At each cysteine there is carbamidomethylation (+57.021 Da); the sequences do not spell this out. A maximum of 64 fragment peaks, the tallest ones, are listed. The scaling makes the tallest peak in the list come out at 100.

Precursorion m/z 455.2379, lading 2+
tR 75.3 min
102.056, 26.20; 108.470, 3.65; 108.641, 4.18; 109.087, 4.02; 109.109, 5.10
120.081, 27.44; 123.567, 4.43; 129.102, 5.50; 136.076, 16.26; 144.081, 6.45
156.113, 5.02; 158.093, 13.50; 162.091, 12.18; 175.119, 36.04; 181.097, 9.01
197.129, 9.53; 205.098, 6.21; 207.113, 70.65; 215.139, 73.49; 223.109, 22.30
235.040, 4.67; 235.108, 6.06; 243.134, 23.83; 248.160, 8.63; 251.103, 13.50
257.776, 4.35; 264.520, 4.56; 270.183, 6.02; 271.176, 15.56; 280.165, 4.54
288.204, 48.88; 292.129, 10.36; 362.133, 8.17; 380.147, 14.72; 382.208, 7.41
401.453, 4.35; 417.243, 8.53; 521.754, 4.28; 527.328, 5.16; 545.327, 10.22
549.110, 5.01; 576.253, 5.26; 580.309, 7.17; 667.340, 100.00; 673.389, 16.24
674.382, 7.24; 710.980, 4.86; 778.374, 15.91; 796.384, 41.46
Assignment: LESYEIR
Confidence: 99%
PTMs: none
Chemical formula: C40H64N10O14
Calculated monoisotopic mass: 908.4603 Da
Precursor mass error: +1.0 ppm
Cleavages seen: 6 of 6
Species: Bordetella bronchiseptica
Precursor neutral mass: 908.461 Da
Residues whose order the peaks leave open: none
Matched peaks: {"Imm-E": 102.056, "Imm-Y": 136.076, "y1-17": 158.093, "y1": 175.119, "a2": 215.139, "internal-SY-28": 223.109, "b2": 243.134, "internal-SY": 251.103, "y2-17": 271.176, "y2": 288.204, "internal-ESY-18": 362.133, "internal-ESY": 380.147, "y3": 417.243, "y4": 580.309, "y5": 667.340, "y6-18": 778.374, "y6": 796.384}

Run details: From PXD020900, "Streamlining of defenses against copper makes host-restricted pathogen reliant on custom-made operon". The sample was prepared from Bordetella bronchiseptica. Cleaved with trypsin. Acquired on Q Exactive.